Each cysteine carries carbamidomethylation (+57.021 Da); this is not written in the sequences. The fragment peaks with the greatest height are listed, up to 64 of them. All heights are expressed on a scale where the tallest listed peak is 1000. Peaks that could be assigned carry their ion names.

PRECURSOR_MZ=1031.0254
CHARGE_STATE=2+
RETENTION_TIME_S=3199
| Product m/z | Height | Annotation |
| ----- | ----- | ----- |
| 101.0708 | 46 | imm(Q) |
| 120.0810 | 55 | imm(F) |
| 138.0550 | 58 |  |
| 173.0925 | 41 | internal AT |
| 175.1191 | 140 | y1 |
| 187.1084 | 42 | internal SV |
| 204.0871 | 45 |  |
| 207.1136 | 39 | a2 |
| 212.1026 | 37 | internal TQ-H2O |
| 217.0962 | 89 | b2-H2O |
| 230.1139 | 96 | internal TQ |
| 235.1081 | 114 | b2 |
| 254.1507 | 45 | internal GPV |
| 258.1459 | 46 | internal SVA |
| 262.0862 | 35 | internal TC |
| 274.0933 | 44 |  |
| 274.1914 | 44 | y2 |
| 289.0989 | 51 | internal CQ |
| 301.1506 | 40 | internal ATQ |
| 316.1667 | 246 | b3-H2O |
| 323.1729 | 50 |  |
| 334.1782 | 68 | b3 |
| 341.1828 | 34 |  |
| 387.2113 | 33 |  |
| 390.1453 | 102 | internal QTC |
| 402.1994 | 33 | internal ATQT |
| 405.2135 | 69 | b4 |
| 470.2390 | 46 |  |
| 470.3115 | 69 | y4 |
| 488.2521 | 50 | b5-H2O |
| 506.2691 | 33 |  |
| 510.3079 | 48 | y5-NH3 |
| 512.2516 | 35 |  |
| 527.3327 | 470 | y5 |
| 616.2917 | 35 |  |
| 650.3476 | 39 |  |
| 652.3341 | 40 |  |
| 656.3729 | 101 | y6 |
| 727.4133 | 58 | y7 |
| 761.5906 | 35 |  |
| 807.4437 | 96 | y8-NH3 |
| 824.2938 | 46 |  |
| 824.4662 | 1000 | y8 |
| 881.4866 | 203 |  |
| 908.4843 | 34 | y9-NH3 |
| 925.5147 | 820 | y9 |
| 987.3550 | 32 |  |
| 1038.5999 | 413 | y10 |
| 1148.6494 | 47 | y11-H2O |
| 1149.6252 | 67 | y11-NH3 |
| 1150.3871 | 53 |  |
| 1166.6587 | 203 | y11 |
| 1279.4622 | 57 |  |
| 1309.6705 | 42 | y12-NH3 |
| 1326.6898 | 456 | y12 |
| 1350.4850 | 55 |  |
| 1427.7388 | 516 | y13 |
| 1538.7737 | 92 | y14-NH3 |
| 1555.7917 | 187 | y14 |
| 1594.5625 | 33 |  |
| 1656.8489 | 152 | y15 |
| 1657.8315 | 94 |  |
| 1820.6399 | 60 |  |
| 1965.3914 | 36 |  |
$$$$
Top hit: FSVATQTCQITPAEGPVVR
Reliability: high, 99%
PTMs: only the fixed ones
Molecular formula: C89H145N25O29S
Precursor error: +0.1 ppm
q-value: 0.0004
From protein: Thiol proteinase inhibitor (KNG1, A0A6J2CFX9)
Taxon: Zalophus californianus
Order not fixed by the main ion series: F1-S2, P16-V17

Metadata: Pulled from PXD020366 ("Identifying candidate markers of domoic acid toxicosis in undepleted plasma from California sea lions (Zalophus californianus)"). Species of origin: Zalophus californianus. Sample conditions: material: plasma, undepleted. Protease: trypsin. Tandem mass spectra were obtained on Orbitrap Fusion Lumos.